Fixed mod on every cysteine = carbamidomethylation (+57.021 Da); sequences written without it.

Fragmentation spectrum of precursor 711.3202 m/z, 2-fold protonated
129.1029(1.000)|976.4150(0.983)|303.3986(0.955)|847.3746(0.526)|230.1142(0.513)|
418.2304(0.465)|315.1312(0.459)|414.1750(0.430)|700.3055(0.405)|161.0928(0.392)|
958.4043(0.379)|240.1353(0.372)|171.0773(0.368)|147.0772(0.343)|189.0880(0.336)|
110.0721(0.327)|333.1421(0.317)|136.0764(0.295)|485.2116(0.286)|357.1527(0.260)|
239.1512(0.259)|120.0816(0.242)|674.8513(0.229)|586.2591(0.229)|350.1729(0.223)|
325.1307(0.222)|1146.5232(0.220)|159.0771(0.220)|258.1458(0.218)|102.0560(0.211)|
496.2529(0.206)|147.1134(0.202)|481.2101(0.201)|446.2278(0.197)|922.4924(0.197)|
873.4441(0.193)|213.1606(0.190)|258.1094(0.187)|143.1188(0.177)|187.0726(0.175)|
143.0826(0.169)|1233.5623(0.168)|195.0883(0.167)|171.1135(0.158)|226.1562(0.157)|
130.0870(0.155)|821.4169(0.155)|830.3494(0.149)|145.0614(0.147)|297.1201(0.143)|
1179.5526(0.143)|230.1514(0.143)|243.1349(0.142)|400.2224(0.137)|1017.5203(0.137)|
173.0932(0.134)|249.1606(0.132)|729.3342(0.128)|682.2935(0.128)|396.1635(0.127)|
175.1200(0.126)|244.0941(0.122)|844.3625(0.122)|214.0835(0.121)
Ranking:
  TSSGIEFNTAGHSN: 0.99
Formula: C58H88N18O24
Matched intensity: 58%
Bonds covered: 10 of 13
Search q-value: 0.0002
Source protein: Voltage-dependent anion-selective channel (porin, Q94920)
Cleavage: one end was not made by the enzyme
Annotated peaks: [(102.0560, "immonium E"), (110.0721, "immonium H"), (120.0816, "immonium F"), (143.1188, "internal GI-CO"), (145.0614, "internal SG"), (161.0928, "a_2"), (171.0773, "b_2-H2O"), (171.1135, "internal GI"), (173.0932, "internal TA"), (189.0880, "b_2"), (195.0883, "internal GH"), (230.1142, "internal TAG"), (240.1353, "internal SGI-H2O"), (243.1349, "internal IE"), (258.1094, "b_3-H2O"), (258.1458, "internal SGI"), (315.1312, "b_4-H2O"), (333.1421, "b_4"), (357.1527, "y_3"), (396.1635, "y_4-H2O"), (414.1750, "y_4"), (418.2304, "a_5"), (446.2278, "b_5"), (485.2116, "y_5"), (586.2591, "y_6"), (682.2935, "y_7-H2O"), (700.3055, "y_7"), (830.3494, "y_8-NH3"), (847.3746, "y_8"), (958.4043, "y_9-H2O"), (976.4150, "y_9"), (1146.5232, "y_11"), (1233.5623, "y_12")]

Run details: The origin of the sample is Drosophila melanogaster. Protease: trypsin. Fragmentation: HCD.